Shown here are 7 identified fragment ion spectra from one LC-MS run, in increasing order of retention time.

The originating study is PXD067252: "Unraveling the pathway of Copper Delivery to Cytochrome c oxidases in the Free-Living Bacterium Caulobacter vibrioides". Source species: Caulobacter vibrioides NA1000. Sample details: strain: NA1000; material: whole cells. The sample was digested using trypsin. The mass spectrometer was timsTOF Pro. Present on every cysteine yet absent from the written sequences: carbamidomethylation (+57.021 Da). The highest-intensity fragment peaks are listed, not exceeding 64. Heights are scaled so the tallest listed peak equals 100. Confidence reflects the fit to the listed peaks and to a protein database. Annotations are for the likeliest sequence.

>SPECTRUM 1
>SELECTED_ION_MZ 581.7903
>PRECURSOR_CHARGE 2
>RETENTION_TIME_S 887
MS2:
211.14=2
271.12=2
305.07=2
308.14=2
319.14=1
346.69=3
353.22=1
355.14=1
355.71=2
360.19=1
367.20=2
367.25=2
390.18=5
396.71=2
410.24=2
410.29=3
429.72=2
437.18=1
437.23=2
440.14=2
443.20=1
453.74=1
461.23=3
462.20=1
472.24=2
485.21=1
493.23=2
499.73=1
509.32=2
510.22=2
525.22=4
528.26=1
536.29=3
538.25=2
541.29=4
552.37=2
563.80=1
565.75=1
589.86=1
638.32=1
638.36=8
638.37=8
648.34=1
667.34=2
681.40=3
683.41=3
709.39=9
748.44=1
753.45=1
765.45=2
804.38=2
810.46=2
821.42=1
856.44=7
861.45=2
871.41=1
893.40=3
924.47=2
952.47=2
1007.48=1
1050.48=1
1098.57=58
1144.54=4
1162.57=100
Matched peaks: y4 525.22; y8 893.40; b5 509.32; b6 638.37; b7 709.39; b8 856.44; y3-64 390.18; b7-17^2 346.69; b9-64 952.47; b9-18^2 499.73; precursor 1162.57
What it could be:
1. RLPAAEAM(ox)CK - good

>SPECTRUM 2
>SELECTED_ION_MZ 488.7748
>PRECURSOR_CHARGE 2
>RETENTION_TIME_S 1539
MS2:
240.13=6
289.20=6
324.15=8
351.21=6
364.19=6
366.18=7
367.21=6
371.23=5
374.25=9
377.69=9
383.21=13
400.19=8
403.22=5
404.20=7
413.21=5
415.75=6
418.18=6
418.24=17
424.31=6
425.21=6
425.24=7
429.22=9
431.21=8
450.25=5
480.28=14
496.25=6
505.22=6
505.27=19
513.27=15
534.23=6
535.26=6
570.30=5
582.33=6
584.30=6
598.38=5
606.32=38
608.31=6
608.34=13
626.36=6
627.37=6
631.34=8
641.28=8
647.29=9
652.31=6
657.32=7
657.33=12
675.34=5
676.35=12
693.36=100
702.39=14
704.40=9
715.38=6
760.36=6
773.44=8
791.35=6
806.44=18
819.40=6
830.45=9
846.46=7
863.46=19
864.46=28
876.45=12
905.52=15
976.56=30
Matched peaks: y4 418.24; y5 505.27; y6 606.32; y7 693.36; y8 806.44; y9 863.46; b4 371.23; y7-18 675.34
What it could be:
1. LGLSTSGVSR - firm

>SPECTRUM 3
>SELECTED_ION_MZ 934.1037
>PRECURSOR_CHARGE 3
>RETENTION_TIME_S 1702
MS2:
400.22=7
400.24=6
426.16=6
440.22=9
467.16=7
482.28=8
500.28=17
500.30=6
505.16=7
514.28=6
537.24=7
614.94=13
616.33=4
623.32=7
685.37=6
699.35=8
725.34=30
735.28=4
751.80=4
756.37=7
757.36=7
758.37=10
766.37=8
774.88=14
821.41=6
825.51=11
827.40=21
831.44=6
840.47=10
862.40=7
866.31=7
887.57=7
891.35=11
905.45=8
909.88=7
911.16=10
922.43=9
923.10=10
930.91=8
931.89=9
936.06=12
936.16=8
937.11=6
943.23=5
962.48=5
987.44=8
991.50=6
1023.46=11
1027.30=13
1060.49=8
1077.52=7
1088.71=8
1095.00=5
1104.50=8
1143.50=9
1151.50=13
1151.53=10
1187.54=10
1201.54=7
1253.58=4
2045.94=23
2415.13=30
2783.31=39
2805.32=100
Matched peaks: y3 400.22; y4 514.28; y6 699.35; y7 756.37; y8 827.40; y15^2 862.40; b5 500.28; b7 685.37; b9 962.48; b13^2 725.34; b14^2 774.88; b17^2 987.44; b5-18 482.28; b10-17 1060.49; b14-17^2 766.37; YFD internal 426.16
What it could be:
1. GSNKLNANYDRDTVYFDAGANNPQR - good

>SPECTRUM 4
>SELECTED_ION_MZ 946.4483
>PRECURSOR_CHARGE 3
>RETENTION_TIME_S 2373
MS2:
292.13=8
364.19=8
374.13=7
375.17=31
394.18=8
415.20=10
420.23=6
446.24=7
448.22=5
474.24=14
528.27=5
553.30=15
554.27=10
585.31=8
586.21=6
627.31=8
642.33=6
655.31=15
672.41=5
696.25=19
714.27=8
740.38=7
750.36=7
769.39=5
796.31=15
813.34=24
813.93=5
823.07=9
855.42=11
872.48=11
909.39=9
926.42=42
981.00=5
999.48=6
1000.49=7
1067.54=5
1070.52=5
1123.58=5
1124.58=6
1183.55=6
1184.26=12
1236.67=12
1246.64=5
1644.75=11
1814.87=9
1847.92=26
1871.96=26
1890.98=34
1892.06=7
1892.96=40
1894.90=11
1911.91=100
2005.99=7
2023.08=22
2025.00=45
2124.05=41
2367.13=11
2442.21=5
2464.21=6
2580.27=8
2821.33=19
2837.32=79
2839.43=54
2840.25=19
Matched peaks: y5 554.27; y7 740.38; y8^2 420.23; y9 999.48; y10 1070.52; y16 1644.75; y18 1814.87; y19 1911.91; y20 2025.00; y21 2124.05; y23 2367.13; y24 2464.21; b4 374.13; b6 586.21; b7 714.27; b8 813.34; b9 926.42; y13-18^2 655.31; y19-64 1847.92; y19-17 1894.90; b7-18 696.25; b8-17 796.31; b9-17 909.39; precursor 2837.32; PGLM(ox) internal 415.20; PDQVI internal 553.30; PGLM(ox)AV internal 585.31; y9+i 1000.49
What it could be:
1. SGDNPDQVIPGLM(ox)AVGEAACVSVHGANR - good

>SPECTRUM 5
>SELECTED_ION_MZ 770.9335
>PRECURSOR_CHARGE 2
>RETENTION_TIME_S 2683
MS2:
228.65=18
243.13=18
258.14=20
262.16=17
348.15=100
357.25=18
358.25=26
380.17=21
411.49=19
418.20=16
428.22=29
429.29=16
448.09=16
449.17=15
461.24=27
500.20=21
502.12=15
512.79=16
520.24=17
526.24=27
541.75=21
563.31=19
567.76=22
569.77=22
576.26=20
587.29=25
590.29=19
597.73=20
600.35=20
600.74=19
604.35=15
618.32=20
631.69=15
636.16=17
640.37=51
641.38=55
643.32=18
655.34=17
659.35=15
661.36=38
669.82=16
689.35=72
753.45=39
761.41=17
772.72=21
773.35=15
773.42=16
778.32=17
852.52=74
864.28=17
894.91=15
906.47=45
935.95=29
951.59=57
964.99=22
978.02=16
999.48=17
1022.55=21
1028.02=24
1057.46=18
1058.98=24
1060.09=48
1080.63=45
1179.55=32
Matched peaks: y3 357.25; y6 640.37; y7 753.45; y8 852.52; y9 951.59; y10 1080.63; b3 348.15; b4 461.24; b5 590.29; b6 689.35; a6 661.36
What it could be:
1. AEFIEVVLPDAPLK - firm

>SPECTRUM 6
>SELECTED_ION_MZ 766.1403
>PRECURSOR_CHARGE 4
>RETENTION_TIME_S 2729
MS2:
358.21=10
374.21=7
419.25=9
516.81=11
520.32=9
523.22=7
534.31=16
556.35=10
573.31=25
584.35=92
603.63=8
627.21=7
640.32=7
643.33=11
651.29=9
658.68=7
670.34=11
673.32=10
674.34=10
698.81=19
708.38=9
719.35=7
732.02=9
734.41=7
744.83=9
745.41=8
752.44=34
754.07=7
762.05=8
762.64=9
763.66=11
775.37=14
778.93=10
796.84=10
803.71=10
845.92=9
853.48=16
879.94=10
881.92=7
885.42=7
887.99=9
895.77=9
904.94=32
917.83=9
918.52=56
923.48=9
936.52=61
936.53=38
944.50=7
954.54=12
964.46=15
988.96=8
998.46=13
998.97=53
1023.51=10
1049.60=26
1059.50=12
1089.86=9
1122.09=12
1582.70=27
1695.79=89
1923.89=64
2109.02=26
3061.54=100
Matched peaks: y4 374.21; y6 573.31; y8 775.37; y10 1059.50; y13^2 698.81; y15 1582.70; y16 1695.79; y17^2 904.94; y17^3 603.63; y18 1923.89; b6 584.35; b8 752.44; b9 853.48; b10 954.54; b11^2 534.31; y19-18^2 988.96; b10-18 936.52; b11-18 1049.60; a6 556.35; precursor 3061.54
What it could be:
1. RGLSGLPATTIADIIADHEAHFSDAQAAGR - good

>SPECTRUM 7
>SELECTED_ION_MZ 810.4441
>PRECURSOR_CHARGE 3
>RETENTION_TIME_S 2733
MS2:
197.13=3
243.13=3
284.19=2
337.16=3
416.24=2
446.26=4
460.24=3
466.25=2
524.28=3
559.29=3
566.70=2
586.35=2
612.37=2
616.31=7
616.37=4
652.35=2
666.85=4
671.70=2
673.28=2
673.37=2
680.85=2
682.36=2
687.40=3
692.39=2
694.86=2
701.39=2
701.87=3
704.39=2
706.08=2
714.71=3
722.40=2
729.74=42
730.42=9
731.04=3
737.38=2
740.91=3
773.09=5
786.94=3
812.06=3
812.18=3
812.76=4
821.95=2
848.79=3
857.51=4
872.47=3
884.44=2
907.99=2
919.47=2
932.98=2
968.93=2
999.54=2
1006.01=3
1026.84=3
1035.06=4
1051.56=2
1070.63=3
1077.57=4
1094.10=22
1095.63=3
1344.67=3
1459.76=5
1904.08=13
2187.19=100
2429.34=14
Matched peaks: y4 446.26; y6 616.37; y7 687.40; y9 857.51; y12 1070.63; y20 1904.08; y23 2187.19; y23^2 1094.10; y23^3 729.74; b2 243.13; b15^2 737.38
What it could be:
1. LEPGEWVLVHGAAGGVGLAAVDLAK - good